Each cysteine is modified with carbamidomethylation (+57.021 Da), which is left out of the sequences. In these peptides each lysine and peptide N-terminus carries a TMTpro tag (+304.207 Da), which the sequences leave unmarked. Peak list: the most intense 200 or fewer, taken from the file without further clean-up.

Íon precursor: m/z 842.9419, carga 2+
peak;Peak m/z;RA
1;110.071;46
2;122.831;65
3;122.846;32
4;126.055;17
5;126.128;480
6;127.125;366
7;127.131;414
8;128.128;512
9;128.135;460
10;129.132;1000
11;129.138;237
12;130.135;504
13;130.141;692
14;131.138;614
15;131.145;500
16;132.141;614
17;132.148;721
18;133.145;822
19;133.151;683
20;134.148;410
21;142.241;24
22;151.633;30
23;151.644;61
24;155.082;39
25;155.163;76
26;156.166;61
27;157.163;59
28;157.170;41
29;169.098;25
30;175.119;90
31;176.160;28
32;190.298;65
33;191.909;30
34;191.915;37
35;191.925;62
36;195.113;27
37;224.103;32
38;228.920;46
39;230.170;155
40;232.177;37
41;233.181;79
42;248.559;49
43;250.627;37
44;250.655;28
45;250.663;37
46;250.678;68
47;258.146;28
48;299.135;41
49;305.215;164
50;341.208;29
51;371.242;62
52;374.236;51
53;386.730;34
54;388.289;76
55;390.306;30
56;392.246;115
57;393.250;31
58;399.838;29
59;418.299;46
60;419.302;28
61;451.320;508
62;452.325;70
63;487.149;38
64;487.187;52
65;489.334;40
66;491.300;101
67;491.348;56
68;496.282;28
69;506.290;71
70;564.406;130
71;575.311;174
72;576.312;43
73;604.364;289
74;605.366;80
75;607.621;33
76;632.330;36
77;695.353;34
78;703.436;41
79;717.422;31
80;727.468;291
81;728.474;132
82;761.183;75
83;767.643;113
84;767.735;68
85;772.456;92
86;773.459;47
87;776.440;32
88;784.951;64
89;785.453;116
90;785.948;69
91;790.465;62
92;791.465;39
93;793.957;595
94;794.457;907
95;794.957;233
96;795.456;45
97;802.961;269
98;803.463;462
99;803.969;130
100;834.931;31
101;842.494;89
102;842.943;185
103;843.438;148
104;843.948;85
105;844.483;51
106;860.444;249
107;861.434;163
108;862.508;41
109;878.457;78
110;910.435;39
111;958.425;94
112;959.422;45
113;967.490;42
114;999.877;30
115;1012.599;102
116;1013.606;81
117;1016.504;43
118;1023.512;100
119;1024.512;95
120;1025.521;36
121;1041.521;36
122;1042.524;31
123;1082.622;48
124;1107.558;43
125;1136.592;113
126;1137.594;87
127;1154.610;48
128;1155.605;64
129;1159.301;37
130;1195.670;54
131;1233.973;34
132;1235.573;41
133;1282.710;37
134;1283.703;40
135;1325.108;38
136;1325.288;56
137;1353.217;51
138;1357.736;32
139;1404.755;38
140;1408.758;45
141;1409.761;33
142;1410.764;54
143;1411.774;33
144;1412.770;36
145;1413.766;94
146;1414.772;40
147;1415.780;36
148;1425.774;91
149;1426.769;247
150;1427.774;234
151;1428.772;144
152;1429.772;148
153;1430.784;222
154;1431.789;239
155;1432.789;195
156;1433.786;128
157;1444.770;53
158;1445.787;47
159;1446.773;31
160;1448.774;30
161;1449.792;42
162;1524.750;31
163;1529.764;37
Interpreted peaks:
451.320	y1
564.406	y2
727.468	y3
1012.599	y6
392.246	b1
506.290	b2
958.425	b6
1195.670	y8-H3PO4
575.311	b3-H3PO4
632.330	b4-H3PO4
860.444	b6-H3PO4
1023.512	b7-H3PO4
1136.592	b8-H3PO4
793.957	precursor-H3PO4++
842.943	precursor++
305.215	intact tag
126.128	reporter ion
127.125	reporter ion
127.131	reporter ion
128.128	reporter ion
128.135	reporter ion
129.132	reporter ion
129.138	reporter ion
130.135	reporter ion
130.141	reporter ion
131.138	reporter ion
131.145	reporter ion
132.141	reporter ion
132.148	reporter ion
133.145	reporter ion
133.151	reporter ion
134.148	reporter ion
393.250	b1 13C
452.325	y1 13C
576.312	b3-H3PO4 13C
728.474	y3 13C
794.457	precursor-H3PO4++ 13C
794.957	precursor-H3PO4++ 13C2
795.456	precursor-H3PO4++ 13C3
843.438	precursor++ 13C
959.422	b6 13C
1013.606	y6 13C
1024.512	b7-H3PO4 13C
1025.521	b7-H3PO4 13C2
1137.594	b8-H3PO4 13C
Peptide candidates:
1. SNS[Phospho]GLDYIK: 99%
PTMs: phosphorylation on S3
Calculated mass: 1683.8730 Da
Precursor error: -2.2 ppm
Matched intensity: 63%
Cleavages seen: 6 of 8
Protein: Histamine H1 receptor (Hrh1, P70174)
Location: 381-389
Taxon: Mus musculus
Precursor neutral mass: 1683.869 Da
Order not shown by the fragments: G4-D6

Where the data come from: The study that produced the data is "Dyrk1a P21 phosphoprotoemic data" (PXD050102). Sampled organism(s): Mus musculus. Experimental condition: material: whole brain; time: postnatal day 21; extract: phosphopeptide immunoaffinity enrichment. Enzymatic digestion was performed using trypsin. Instrument: Orbitrap Fusion, HCD.